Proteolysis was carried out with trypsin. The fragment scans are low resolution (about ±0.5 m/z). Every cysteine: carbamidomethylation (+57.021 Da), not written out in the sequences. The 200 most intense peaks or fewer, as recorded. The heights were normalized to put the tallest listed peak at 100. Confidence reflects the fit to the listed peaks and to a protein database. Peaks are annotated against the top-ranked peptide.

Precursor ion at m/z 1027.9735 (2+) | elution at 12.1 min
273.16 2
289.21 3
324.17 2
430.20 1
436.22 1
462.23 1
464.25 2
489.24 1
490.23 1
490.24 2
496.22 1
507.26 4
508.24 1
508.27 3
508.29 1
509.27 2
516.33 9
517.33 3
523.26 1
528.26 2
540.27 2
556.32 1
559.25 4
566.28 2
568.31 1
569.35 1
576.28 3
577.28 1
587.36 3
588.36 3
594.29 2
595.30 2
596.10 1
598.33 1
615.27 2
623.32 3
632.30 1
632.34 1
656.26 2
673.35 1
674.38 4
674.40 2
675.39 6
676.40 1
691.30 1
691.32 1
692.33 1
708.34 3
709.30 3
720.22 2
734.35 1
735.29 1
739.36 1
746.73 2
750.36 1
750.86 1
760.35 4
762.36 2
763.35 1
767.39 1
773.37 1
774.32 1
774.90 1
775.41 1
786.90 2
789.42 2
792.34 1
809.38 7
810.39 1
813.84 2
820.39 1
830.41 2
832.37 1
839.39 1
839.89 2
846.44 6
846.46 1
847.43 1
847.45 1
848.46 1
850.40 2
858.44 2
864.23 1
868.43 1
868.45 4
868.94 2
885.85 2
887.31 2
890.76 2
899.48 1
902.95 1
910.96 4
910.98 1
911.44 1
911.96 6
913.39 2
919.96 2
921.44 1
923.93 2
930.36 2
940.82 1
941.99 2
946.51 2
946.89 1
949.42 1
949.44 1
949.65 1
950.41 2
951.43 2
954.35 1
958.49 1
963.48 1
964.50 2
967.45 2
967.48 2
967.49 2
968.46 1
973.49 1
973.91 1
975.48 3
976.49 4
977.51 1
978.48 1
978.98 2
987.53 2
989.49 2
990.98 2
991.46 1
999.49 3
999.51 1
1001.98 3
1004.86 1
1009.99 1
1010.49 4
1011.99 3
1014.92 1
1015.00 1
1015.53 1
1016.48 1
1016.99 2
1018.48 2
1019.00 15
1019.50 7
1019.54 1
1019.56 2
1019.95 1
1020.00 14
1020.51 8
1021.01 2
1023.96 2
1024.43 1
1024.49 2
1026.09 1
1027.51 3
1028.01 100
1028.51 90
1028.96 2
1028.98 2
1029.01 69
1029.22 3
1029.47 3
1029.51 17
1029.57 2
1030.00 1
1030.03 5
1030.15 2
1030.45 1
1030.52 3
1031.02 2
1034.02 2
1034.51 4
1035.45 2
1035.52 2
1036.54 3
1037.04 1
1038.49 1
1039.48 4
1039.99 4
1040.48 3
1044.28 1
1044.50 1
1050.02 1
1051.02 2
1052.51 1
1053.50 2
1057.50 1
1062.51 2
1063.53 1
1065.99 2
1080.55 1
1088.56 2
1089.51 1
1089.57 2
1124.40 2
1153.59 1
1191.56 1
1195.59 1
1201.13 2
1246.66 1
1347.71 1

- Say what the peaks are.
  y2+ +NR: 289.21
y4+ +NL: 516.33
y5+ +A: 587.36
y6+ +S: 674.38
y7+ +D: 789.42
y8+ +G: 846.44
y9+ +E: 975.48
y10+ +L: 1088.56
y12+ +GT: 1246.66
y13+ +T: 1347.71
b4+: 436.22
b5+ +A: 507.26
b6+ +S: 594.29
b7+ +N: 708.34
b8+ +T: 809.38
b10+ +GT: 967.45
b11+ +L: 1080.55
y9-NH3+: 958.49
b5-H2O+: 489.24
b5-NH3+: 490.24
b6-H2O+: 576.28
b7-NH3+: 691.30
b8-NH3+: 792.34
b10-H2O+: 949.42
b10-NH3+: 950.41
b11-H2O+: 1062.51
b12-H2O+: 1191.56
a6+: 566.28
precursor-H2O++: 1019.00
b5+ M+1: 508.24
y4+ M+1: 517.33
b8+ M+1: 810.39
y10+ M+1: 1089.51

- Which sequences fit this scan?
  SFSNASNTGTLEGDSANLNR (near certain, 99%)

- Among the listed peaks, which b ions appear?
  b4, b5, b6, b7, b8, b10 and b11.

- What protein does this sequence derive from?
  Autophagy-related protein 21 (ATG21, Q02887), residues 191 to 210.